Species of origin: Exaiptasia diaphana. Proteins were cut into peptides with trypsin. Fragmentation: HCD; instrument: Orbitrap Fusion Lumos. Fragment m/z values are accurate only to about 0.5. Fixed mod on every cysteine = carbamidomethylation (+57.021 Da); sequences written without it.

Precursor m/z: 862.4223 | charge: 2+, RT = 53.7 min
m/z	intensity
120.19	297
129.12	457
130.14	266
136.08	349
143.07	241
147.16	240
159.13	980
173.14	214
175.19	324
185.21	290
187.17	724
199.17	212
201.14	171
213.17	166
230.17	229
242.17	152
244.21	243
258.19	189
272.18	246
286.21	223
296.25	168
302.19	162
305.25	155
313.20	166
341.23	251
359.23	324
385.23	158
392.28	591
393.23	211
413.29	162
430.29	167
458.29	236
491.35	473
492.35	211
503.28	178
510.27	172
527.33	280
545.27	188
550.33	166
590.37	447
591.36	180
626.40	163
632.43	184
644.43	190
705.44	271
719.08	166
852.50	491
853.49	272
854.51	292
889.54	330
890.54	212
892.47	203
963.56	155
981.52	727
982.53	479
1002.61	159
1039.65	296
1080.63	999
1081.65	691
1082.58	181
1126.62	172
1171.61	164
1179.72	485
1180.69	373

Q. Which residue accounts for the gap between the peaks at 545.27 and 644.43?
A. The residue matching the gap of 99.16 is valine (V), residue mass 99.07.

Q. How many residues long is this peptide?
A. 17 residues long.

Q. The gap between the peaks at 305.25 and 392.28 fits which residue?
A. Subtraction gives 87.03, which matches the residue mass of serine (S) (87.03).

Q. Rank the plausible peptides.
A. SVGDGEVVEFDVVSGTK
Confidence: 99%

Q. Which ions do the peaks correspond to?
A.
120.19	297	immonium F
129.12	457	y1-H2O
130.14	266	none
136.08	349	none
143.07	241	none
147.16	240	y1
159.13	980	a2
173.14	214	none
175.19	324	none
185.21	290	none
187.17	724	b2
199.17	212	none
201.14	171	none
213.17	166	none
230.17	229	y2-H2O
242.17	152	none
244.21	243	b3
258.19	189	none
272.18	246	none
286.21	223	none
296.25	168	none
302.19	162	none
305.25	155	y3
313.20	166	none
341.23	251	b4-H2O
359.23	324	b4
385.23	158	none
392.28	591	y4
393.23	211	y4 M+1
413.29	162	none
430.29	167	none
458.29	236	none
491.35	473	y5
492.35	211	y5 M+1
503.28	178	none
510.27	172	none
527.33	280	b6-H2O
545.27	188	b6
550.33	166	none
590.37	447	y6
591.36	180	y6 M+1
626.40	163	b7-H2O
632.43	184	none
644.43	190	b7
705.44	271	y7
719.08	166	none
852.50	491	y8
853.49	272	none
854.51	292	none
889.54	330	none
890.54	212	none
892.47	203	none
963.56	155	y9-H2O
981.52	727	y9
982.53	479	y9 M+1
1002.61	159	none
1039.65	296	none
1080.63	999	y10
1081.65	691	y10 M+1
1082.58	181	none
1126.62	172	none
1171.61	164	none
1179.72	485	y11
1180.69	373	y11 M+1

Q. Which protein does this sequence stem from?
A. CSD domain-containing protein (A0A913XFC3), residues 66 to 82.

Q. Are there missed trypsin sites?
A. Zero missed sites.